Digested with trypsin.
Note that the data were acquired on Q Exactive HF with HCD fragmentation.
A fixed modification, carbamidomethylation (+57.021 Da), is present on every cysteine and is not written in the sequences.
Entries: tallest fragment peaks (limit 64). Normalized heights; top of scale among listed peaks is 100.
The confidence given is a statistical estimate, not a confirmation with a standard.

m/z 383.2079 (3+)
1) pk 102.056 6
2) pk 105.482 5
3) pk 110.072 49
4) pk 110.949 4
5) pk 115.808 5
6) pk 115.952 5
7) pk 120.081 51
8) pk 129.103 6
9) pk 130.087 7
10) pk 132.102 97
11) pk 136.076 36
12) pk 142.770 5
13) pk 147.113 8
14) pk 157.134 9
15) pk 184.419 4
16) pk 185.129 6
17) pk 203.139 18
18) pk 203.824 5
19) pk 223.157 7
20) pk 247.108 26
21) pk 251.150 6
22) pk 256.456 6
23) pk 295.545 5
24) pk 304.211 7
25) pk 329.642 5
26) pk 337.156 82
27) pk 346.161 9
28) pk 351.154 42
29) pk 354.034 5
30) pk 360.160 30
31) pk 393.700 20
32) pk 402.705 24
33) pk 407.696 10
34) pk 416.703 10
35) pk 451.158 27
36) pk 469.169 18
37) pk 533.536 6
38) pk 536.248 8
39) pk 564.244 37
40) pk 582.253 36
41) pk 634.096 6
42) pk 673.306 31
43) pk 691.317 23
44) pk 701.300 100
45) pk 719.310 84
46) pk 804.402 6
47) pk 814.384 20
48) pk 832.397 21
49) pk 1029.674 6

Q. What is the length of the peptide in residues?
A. 10 amino acid residues.

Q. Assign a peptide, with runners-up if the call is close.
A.
1. ESDHIHIIAL (confident, 99%)

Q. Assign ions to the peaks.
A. a1 102.06, imm. H 110.07, y1 132.10, y2-H2O 185.13, y2 203.14, internal HI-CO 223.16, internal HI 251.15, b6-H2O++ 351.15, b6++ 360.16, b7-H2O++ 407.70, b7++ 416.70, b4-H2O 451.16, b4 469.17, b5-H2O 564.24, b5 582.25, a6 691.32, b6-H2O 701.30, b6 719.31, a7 804.40, b7-H2O 814.38, b7 832.40

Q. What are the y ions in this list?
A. y1 and y2.

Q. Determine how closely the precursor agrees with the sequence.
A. The error is -1.3 ppm, given a calculated m/z of 383.2084.

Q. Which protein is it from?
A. Ubiquitin thioesterase OTUB1 (OTUB1, Q96FW1), residues 214 to 223.